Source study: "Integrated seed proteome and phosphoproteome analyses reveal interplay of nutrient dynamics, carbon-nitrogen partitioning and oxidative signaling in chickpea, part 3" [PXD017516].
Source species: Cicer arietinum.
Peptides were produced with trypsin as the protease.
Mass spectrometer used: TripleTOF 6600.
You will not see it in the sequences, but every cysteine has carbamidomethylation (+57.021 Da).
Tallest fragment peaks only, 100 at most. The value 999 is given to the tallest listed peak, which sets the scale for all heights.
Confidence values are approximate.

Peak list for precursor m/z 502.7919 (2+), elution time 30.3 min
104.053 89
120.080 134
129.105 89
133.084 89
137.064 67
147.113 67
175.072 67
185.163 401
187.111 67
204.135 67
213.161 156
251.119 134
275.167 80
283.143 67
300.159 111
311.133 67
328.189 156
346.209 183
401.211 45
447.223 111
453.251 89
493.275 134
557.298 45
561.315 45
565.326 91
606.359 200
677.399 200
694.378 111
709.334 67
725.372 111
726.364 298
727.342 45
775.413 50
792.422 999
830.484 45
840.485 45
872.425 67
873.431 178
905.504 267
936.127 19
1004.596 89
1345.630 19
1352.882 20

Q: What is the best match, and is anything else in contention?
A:
1) VLDALFAAGK (0.99)

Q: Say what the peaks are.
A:
y1 +K	147.113
y2 +G	204.135
y3 +A	275.167
y4 +A	346.209
y5 +F	493.275
y6 +L	606.359
y7 +A	677.399
y8 +D	792.422
y9 +L	905.504
y9++	453.251
b2 +VL	213.161
b3 +D	328.189
y2-NH3	187.111
y8-NH3	775.413
a2	185.163
internal DALF	447.223
F immonium	120.080

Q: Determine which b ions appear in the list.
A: b2 and b3.

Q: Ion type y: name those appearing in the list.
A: y1, y2, y3, y4, y5, y6, y7, y8 and y9.

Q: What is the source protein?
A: Pentatricopeptide repeat-containing protein At2g37230 (LOC101490211, A0A1S2XGY9), residues 664 to 673.